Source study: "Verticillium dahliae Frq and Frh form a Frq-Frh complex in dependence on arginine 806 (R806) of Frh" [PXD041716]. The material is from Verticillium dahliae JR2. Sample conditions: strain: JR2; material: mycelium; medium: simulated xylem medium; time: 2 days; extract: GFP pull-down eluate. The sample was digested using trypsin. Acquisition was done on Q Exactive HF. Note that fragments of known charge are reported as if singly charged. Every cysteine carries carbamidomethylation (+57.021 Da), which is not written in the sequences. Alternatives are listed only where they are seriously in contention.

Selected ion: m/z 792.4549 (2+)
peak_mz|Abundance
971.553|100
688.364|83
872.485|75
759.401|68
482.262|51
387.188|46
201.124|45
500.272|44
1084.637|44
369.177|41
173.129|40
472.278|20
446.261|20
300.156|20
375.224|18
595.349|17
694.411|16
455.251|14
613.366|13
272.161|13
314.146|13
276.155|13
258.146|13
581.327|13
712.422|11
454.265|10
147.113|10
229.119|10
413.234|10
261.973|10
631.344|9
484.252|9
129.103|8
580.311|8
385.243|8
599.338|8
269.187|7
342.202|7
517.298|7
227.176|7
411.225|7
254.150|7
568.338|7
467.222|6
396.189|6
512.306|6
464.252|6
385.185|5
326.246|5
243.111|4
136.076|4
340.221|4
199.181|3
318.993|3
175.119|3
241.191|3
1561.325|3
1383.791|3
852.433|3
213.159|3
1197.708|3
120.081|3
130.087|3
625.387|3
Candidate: SLADLIVLAGNAAVEK
Estimated confidence: confident, 99%
Modified residues: none
Molecular formula: C70H122N18O23
Theoretical neutral mass: 1582.8930 Da
Error: +1.4 ppm
Explained intensity: 83%
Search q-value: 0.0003
Protein match: Catalase-peroxidase (katG, A0A2J8CR15)
Specificity: one end was not made by the enzyme
Residues whose order the peaks leave open: S1-L2
Assigned peaks: 129.103 -> y1-H2O, 130.087 -> y1-NH3, 147.113 -> y1, 173.129 -> a2, 199.181 -> int(LI-CO), 201.124 -> b2, 213.159 -> int(IV), 227.176 -> int(LI), 229.119 -> int(DL), 243.111 -> int(AGN), 254.150 -> b3-H2O, 258.146 -> y2-H2O, 272.161 -> b3, 276.155 -> y2, 300.156 -> int(LAD), 314.146 -> int(AGNA), 326.246 -> int(LIV), 342.202 -> int(DLI), 369.177 -> b4-H2O, 375.224 -> y3, 387.188 -> b4, 446.261 -> y4, 472.278 -> a5, 482.262 -> b5-H2O, 500.272 -> b5, 517.298 -> y5, 595.349 -> b6-H2O, 631.344 -> y6, 688.364 -> y7, 694.411 -> b7-H2O, 712.422 -> b7, 759.401 -> y8, 872.485 -> y9, 971.553 -> y10, 1084.637 -> y11, 1383.791 -> y14